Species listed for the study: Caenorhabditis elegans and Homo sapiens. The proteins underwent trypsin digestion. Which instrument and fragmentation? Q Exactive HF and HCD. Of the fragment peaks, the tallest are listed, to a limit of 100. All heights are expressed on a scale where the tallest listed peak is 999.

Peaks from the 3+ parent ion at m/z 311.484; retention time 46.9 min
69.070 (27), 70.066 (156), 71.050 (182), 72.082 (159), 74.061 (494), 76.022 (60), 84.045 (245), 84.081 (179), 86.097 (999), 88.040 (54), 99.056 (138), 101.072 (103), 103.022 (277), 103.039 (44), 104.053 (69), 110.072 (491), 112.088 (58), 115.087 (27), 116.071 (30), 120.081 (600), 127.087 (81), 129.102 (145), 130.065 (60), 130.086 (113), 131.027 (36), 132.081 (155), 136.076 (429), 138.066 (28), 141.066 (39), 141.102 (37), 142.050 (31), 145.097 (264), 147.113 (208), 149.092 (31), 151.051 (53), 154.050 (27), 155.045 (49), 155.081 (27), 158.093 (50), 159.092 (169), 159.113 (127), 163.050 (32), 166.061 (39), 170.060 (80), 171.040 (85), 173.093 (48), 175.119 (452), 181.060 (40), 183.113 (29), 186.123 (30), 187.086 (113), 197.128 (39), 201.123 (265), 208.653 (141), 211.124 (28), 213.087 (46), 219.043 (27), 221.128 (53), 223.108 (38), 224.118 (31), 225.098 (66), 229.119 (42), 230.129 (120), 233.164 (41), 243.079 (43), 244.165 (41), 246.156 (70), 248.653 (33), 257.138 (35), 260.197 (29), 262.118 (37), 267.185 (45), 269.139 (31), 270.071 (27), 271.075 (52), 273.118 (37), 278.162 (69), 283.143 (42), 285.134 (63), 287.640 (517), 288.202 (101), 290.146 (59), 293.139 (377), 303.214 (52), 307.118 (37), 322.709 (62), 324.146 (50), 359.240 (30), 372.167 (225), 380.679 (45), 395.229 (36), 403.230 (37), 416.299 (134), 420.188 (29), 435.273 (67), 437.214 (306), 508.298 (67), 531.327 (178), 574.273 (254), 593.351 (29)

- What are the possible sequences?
  #1 TAWHFDR - 0.99

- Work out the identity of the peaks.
  a1 at 74.061, imm(D) at 88.040, imm(H) at 110.072, imm(R-NH3) at 112.088, imm(F) at 120.081, a2 at 145.097, b2-H2O at 155.081, y1-NH3 at 158.093, imm(W) at 159.092, b2 at 173.093, y1 at 175.119, y2-NH3 at 273.118, y4++ at 287.640, y2 at 290.146, y5-NH3++ at 372.167, y5++ at 380.679, y3-NH3 at 420.188, y3 at 437.214, y4 at 574.273

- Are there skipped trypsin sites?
  No missed cleavages.